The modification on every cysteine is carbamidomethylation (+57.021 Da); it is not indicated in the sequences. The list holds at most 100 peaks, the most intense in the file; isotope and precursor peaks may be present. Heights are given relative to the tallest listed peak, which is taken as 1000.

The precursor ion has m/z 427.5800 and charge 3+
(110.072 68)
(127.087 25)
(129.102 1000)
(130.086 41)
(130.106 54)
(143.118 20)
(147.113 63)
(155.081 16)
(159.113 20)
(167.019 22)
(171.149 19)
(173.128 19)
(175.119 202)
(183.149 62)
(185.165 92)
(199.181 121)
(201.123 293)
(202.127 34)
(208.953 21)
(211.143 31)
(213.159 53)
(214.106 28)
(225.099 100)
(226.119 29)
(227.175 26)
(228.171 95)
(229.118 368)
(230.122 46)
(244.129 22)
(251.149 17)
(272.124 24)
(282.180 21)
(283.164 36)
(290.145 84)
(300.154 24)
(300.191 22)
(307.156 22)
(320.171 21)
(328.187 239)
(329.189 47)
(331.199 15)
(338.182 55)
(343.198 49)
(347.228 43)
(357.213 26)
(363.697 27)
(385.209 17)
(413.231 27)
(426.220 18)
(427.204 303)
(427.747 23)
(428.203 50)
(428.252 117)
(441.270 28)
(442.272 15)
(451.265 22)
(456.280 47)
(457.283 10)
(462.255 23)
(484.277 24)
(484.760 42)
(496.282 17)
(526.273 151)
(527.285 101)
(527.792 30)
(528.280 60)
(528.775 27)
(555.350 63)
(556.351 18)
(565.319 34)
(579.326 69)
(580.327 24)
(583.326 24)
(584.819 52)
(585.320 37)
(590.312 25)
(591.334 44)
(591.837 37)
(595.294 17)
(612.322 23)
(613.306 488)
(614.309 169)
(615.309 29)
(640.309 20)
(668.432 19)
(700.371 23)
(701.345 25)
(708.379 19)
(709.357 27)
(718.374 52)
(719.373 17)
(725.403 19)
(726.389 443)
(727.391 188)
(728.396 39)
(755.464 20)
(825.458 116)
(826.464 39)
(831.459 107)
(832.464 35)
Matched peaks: 110.072 [imm(H)] | 175.119 [y1] | 211.143 [b2-NH3] | 214.106 [y3²⁺] | 228.171 [b2] | 282.180 [int. VLS-H2O] | 290.145 [y2] | 300.191 [int. VLS] | 307.156 [y5²⁺] | 328.187 [int. DLV] | 329.189 [int. DLV iso1] | 343.198 [b3] | 357.213 [int. KDL] | 363.697 [y6²⁺] | 413.231 [y7²⁺] | 441.270 [int. DLVL] | 442.272 [int. DLVL iso1] | 456.280 [b4] | 457.283 [b4 iso1] | 526.273 [y4] | 527.285 [y9²⁺] | 555.350 [b5] | 556.351 [b5 iso1] | 591.334 [y10²⁺] | 591.837 [y10²⁺ iso1] | 595.294 [y5-H2O] | 613.306 [y5] | 614.309 [y5 iso1] | 615.309 [y5 iso2] | 668.432 [b6] | 708.379 [y6-H2O] | 709.357 [y6-NH3] | 726.389 [y6] | 727.391 [y6 iso1] | 728.396 [y6 iso2] | 755.464 [b7] | 825.458 [y7] | 826.464 [y7 iso1]
Call: VKDLVLSVHN(+0.98)R
Certainty: 99%
Molecular formula: C56H97N17O17 | Error: -5.2 ppm | Backbone bonds with an ion: 10 of 10 | Residues the ladder does not order: none
Further peaks fit a co-eluting peptide: ILSHLQQDSLK/3 at m/z 427.91, with 147.113 [y1] | 227.175 [b2] | 347.228 [y3] | 451.265 [b4] | 462.255 [y4] | 590.312 [y5] | 718.374 [y6] | 831.459 [y7]

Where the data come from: The sample is from Homo sapiens. Protease: trypsin. Frag. method: HCD.